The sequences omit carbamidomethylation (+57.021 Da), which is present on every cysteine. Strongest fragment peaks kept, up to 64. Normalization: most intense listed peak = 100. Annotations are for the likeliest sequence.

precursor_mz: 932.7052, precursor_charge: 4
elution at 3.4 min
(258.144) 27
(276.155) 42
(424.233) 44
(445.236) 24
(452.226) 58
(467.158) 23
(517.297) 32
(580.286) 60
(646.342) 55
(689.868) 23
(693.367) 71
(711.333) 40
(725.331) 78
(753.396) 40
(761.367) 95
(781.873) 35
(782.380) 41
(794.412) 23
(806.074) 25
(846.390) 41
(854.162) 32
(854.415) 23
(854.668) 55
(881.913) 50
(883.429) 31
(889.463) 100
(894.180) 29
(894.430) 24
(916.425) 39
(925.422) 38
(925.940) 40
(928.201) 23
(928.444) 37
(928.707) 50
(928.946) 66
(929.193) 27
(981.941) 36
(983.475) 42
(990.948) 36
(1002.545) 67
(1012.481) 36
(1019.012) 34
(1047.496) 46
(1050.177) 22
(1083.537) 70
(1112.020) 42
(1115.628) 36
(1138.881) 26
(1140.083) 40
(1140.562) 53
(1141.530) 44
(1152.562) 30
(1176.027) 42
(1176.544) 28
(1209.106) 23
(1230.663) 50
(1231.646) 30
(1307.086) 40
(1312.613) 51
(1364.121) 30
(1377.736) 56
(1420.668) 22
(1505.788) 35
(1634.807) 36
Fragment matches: y2 +EK 276.155 | y5 +GAL 517.297 | y6 +E 646.342 | y7 +D 761.367 | y8 +K 889.463 | y8++ 445.236 | y9 +L 1002.545 | y10 +L 1115.628 | y11 +D 1230.663 | y12 +F 1377.736 | y14 +GA 1505.788 | y14++ 753.396 | y19++ 1019.012 | y20++ +E 1083.537 | y21++ +L 1140.083 | y22+++ +H 806.074 | y28+++ 1012.481 | y29+++ +I 1050.177 | b5 452.226 | b6 +Q 580.286 | b7 +I 693.367 | b8 +T 794.412 | b12 1152.562 | b14++ +CH 725.331 | b15++ +L 781.873 | b16++ +E 846.390 | b17++ +A 881.913 | b18++ +S 925.422 | b19++ +M 990.948 | b20++ +I 1047.496 | b21++ +E 1112.020 | b25++ 1307.086 | y2-H2O 258.144 | b18-H2O++ 916.425 | b19-H2O++ 981.941 | a5 424.233 | prec-H2O++++ 928.201 | prec-NH3++++ 928.444 | b15++ 13C 782.380
Possible identities:
- GVSAHQITTGEACHLEASMIEGAFDLLKDEGALEK | 99%
Chemical formula: C159H255N43O56S2 | Monoisotopic mass: 3726.7869 Da | Precursor mass error: +1.3 ppm | Order taken from the database: G1-H5, T9-A12, G22-A23, G31-L33, E34-K35

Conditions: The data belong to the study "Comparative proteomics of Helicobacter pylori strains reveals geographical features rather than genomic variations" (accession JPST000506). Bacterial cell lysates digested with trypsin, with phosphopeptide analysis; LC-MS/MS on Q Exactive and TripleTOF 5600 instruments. Conditions of this sample: organism: Helicobacter pylori. The digestion used trypsin.